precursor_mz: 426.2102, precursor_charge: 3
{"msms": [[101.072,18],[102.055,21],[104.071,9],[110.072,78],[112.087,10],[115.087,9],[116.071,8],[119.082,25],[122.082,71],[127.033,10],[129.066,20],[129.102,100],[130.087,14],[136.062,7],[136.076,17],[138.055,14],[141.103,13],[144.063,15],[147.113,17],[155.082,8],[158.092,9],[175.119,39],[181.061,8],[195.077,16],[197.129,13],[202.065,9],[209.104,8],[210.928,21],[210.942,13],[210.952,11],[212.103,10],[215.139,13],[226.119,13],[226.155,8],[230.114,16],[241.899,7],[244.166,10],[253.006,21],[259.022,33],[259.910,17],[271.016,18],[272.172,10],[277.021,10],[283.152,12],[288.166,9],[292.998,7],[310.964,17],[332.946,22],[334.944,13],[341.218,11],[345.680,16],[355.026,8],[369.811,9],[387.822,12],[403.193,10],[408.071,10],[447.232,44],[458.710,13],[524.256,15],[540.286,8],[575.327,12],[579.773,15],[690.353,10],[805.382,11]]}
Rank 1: TQLEDDKGNTR - firm
PTMs: none | Theoretical neutral mass: 1275.6055 Da | Matched intensity: 25% | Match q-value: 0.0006 | Observed mass: 1275.609 Da | Residues the ladder does not order: T1-Q2, L3-E4, G8-T10
Fragment annotation:
447.232 → y4+
175.119 → y1+
102.055 → imm. E
101.072 → imm. Q
345.680 → y6++
230.114 → b2+
524.256 → y9++
579.773 → y10-NH3++
458.710 → y8-H2O++
575.327 → y5+
805.382 → y7+
403.193 → y7++
212.103 → b2-H2O+
112.087 → imm. R-NH3
690.353 → y6+
158.092 → y1-NH3+
288.166 → y5++

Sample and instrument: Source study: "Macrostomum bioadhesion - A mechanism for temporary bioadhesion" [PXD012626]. Biological source: Macrostomum lignano. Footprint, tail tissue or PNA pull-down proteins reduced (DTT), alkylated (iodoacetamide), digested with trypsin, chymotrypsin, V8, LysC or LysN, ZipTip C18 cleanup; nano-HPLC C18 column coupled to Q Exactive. The sample: strain: DV1. The sample was digested using trypsin. Fragmentation was carried out by HCD, with Q Exactive as the instrument.